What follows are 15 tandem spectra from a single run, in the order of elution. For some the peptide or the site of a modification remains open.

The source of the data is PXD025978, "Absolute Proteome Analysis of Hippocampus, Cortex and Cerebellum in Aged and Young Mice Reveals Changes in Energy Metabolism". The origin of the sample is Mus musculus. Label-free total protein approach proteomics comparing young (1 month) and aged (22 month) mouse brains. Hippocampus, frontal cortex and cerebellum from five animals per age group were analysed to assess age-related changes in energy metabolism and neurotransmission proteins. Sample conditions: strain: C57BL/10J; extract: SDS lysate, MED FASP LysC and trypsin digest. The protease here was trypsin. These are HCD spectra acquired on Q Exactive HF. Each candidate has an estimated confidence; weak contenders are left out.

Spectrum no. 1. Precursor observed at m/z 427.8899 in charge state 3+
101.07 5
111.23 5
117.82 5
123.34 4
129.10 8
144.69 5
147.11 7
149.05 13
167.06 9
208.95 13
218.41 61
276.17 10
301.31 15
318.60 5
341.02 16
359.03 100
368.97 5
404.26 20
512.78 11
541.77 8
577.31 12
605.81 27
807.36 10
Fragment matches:
605.81: y10²⁺
404.26: y3
512.78: y8²⁺
129.10: y1-H2O
147.11: y1
101.07: a2
Leading candidate: AGETRFTDTRK (95%)
Mods: none | Explained intensity: 21% | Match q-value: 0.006 | Organism: Mus musculus | Order taken from the database: G2-E3, T4-D8, T9-R10

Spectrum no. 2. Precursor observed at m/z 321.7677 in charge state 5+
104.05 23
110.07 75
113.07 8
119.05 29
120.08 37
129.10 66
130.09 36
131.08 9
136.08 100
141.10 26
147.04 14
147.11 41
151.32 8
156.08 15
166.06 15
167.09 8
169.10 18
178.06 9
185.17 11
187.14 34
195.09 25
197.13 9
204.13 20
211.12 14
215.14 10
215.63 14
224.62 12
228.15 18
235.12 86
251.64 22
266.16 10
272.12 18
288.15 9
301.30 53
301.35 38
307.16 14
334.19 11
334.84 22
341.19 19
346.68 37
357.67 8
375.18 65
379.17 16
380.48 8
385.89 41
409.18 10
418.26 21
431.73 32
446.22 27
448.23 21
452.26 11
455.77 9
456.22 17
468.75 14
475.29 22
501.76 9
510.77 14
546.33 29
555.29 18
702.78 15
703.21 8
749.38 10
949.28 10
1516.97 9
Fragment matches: nothing assigned
Leading candidate: none found

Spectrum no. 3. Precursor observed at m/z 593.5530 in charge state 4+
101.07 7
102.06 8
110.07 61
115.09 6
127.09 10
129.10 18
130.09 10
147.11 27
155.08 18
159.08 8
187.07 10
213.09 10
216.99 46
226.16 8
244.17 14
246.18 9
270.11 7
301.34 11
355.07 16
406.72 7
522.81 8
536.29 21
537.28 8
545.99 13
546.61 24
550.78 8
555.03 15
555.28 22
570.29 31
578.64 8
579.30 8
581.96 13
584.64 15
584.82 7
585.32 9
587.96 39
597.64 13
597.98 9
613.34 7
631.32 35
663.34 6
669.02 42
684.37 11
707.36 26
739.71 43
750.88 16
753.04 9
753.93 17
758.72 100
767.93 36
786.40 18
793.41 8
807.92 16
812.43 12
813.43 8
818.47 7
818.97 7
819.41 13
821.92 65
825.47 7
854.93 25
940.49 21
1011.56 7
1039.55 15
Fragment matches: nothing assigned
Leading candidate: unidentified

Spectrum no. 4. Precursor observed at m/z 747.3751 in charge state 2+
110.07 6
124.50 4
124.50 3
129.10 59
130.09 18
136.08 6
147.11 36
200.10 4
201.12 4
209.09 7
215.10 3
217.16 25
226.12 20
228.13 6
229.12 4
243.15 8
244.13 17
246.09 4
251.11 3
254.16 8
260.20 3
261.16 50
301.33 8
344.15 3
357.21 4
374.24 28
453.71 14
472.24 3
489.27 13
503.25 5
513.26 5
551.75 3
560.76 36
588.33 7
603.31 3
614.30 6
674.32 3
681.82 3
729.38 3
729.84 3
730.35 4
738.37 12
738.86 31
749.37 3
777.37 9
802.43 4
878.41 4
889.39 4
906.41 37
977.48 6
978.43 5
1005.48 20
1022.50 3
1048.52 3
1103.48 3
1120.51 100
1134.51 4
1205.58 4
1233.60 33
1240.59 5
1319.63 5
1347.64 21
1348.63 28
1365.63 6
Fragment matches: nothing assigned
Leading candidate: no confident match

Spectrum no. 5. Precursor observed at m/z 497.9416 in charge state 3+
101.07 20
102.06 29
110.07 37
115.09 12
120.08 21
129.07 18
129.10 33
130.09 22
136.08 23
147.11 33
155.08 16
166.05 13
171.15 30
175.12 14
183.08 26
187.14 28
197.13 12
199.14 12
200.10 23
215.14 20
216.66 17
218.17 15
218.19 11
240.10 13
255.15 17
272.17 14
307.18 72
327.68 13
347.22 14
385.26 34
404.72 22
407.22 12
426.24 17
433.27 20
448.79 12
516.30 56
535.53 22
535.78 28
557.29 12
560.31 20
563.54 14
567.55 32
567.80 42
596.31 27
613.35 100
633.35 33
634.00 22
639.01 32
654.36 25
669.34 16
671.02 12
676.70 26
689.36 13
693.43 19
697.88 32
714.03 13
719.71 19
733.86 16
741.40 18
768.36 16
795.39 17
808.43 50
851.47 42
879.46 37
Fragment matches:
613.35: y5
307.18: y5²⁺
516.30: y4
808.43: b8
851.47: a9
879.46: b9
385.26: y3
697.88: y13²⁺
102.06: E immonium
654.36: b6
404.72: b8²⁺
741.40: y7
255.15: y2-NH3
175.12: y1
272.17: y2
327.68: b6²⁺
Leading candidate: PEVRTAPGAPMLPR (90%)
Mods: none | Explained intensity: 37% | Order taken from the database: E2-A6

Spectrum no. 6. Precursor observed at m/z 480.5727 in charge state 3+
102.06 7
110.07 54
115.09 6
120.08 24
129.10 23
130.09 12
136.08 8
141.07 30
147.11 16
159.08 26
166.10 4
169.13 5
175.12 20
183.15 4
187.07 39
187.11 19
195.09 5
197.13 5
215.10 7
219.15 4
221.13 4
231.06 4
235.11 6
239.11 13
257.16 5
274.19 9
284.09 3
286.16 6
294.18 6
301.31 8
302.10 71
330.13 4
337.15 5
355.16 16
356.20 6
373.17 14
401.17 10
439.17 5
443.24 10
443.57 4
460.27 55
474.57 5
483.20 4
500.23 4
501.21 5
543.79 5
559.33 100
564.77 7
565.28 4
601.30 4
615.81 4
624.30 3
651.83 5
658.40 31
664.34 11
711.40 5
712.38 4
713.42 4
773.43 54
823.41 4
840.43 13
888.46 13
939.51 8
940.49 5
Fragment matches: nothing assigned
Leading candidate: no peptide assigned
A peptide near this m/z would explain some peaks: ADDVVWVR, 2+, precursor 480.25. Ions: y1 175.12, b2 187.07, y2 274.19, b3 302.10, b4 401.17, y3 460.27, y4 559.33, y5 658.40, y6 773.43, y7 888.46

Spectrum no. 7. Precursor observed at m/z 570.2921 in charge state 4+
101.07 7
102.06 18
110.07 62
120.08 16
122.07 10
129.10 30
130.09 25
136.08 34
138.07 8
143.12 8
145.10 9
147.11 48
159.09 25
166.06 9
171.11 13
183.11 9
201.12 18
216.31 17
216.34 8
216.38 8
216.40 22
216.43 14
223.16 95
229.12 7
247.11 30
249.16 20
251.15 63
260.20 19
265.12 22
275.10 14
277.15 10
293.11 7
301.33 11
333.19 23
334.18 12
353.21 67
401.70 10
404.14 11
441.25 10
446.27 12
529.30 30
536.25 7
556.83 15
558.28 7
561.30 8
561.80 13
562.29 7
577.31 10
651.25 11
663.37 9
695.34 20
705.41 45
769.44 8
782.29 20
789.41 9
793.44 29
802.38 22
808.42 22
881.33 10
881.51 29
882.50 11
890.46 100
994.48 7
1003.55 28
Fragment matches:
353.21: y6²⁺
147.11: y1
705.41: y6
136.08: Y immonium
529.30: y14³⁺
129.10: y1-H2O
793.44: y14²⁺
130.09: y1-NH3
265.12: a2
102.06: a1
120.08: F immonium
275.10: b2-H2O
404.14: b3-H2O
101.07: Q immonium
293.11: b2
Leading candidate: EYEVGDPGQRTLLDPGRFTK (60%); something unlisted (40%)

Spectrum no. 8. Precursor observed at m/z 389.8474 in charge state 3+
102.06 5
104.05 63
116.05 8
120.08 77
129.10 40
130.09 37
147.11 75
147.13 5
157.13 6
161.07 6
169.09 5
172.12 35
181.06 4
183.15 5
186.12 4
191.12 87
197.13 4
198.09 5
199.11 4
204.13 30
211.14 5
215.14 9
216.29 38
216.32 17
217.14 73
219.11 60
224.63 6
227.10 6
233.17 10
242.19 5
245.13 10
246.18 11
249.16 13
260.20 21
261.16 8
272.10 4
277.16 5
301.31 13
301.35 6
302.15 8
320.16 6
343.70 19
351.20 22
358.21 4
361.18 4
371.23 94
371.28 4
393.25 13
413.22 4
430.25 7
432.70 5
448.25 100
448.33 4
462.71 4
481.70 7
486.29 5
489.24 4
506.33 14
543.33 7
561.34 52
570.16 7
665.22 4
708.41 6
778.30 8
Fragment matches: nothing assigned
Leading candidate: unassigned

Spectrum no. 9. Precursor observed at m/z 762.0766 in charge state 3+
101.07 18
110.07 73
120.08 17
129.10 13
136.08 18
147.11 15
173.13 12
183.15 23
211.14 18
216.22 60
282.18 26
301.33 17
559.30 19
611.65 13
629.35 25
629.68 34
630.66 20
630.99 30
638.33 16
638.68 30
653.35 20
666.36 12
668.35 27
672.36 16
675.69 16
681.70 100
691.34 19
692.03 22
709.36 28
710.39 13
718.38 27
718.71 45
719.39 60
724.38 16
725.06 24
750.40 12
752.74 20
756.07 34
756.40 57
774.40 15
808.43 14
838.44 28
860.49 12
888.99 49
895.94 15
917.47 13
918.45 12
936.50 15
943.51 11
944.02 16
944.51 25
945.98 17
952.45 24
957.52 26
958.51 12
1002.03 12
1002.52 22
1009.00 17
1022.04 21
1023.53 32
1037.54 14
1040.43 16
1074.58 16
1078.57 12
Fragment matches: nothing assigned
Leading candidate: not identified

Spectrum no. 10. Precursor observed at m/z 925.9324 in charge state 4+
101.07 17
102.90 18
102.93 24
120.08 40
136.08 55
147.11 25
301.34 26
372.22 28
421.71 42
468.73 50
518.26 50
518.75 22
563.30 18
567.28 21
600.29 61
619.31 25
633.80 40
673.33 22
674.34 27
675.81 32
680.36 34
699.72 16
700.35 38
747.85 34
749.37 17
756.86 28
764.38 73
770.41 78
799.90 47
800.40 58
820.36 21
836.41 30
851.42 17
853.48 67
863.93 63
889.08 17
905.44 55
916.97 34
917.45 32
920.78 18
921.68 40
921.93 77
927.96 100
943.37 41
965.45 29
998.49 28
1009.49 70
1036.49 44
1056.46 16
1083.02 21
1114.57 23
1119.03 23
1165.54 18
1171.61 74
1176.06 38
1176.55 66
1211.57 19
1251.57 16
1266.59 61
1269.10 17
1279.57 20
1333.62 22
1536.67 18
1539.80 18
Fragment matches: nothing assigned
Leading candidate: no confident match

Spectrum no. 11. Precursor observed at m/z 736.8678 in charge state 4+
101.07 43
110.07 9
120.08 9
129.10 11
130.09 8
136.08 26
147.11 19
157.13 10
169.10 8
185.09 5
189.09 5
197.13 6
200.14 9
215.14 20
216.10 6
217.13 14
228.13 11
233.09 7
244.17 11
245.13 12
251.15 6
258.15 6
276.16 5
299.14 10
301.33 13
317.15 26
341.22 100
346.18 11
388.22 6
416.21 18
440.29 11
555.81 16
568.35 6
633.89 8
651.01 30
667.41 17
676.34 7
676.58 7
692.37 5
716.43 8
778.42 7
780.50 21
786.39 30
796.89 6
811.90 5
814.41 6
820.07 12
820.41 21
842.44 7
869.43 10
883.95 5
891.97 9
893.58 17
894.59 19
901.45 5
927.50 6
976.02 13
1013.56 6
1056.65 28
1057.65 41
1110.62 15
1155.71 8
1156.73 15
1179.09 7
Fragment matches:
786.39: y19³⁺
820.41: b14-NH3²⁺
215.14: a2
147.11: y1
820.07: y20³⁺
129.10: y1-H2O
120.08: F immonium
110.07: H immonium
130.09: y1-NH3
676.34: y22⁴⁺
1179.09: y19²⁺
258.15: y2-H2O
901.45: y22³⁺
692.37: y11-H2O²⁺
883.95: y14²⁺
276.16: y2
Leading candidate: ELPFTPLGWHHNNLELLREENEEK (85%); something unlisted (15%)
Mods: none | Explained intensity: 20% | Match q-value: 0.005 | Organism: Mus musculus | Order taken from the database: E1-L2, P3-F4, P6-H10, H11-E22
Probable second peptide in the scan: TSQVYLIVQVPPK, 2+, precursor 736.43. Ions: b2 189.09, y2 244.17, b3 317.15, y3 341.22, b4 416.21, y4 440.29, y5 568.35, y6 667.41, y7 780.50, y8 893.58, y9 1056.65, y10 1155.71

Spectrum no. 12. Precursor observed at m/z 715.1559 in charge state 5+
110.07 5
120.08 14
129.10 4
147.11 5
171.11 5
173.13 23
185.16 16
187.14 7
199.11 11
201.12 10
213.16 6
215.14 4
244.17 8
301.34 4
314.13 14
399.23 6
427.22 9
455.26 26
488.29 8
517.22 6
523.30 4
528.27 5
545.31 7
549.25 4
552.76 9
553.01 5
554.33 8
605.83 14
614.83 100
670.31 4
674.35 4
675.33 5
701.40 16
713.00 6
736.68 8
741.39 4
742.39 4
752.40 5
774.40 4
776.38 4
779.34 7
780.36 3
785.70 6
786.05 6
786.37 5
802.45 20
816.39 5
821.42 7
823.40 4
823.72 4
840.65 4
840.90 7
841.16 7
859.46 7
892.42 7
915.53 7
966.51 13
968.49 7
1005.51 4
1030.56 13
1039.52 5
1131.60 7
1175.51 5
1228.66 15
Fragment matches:
185.16: a2
120.08: F immonium
779.34: y7
892.42: y8
213.16: b2
110.07: H immonium
147.11: y1
549.25: y5
1005.51: y9
129.10: y1-H2O
Leading candidate: VLPSGIGHTTNCFLRVGGTDGHEAFLLTEGSEEK (60%); something unlisted (40%)
Probable second peptide in the scan: SLPTDLTFVPNPK, 2+, precursor 714.89. Ions: b2 201.12, y2 244.17, b4 399.23, y4 455.26, y5 554.33, y6 701.40, y7 802.45, y9 1030.56, y10 1131.60, y11 1228.66

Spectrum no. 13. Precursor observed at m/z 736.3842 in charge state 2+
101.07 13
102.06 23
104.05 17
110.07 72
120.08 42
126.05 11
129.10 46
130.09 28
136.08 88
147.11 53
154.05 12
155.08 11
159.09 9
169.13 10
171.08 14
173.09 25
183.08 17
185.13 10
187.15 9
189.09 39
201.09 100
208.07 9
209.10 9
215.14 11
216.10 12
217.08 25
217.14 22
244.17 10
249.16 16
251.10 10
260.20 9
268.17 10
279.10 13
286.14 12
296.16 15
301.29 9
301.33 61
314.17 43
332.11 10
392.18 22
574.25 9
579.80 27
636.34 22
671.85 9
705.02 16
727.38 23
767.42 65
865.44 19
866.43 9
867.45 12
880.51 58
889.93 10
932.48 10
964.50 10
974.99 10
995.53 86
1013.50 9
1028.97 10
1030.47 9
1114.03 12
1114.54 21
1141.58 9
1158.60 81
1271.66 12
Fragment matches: nothing assigned
Leading candidate: unidentified

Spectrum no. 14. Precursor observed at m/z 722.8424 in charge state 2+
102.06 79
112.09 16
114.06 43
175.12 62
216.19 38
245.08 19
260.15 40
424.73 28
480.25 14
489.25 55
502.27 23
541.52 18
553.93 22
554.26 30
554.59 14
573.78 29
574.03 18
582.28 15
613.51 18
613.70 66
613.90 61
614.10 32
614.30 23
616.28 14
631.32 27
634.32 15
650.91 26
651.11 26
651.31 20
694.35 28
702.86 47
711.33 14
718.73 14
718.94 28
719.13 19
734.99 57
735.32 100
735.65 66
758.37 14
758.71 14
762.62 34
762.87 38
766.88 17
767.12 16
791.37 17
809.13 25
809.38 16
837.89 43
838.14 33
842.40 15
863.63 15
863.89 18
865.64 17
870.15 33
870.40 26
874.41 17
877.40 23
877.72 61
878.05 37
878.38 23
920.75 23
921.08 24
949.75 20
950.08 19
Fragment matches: nothing assigned
Leading candidate: unidentified

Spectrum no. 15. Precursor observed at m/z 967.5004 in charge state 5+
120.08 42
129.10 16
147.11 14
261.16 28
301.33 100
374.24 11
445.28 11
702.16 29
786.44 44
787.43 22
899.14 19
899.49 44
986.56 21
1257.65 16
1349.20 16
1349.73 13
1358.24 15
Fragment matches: nothing assigned
Leading candidate: unidentified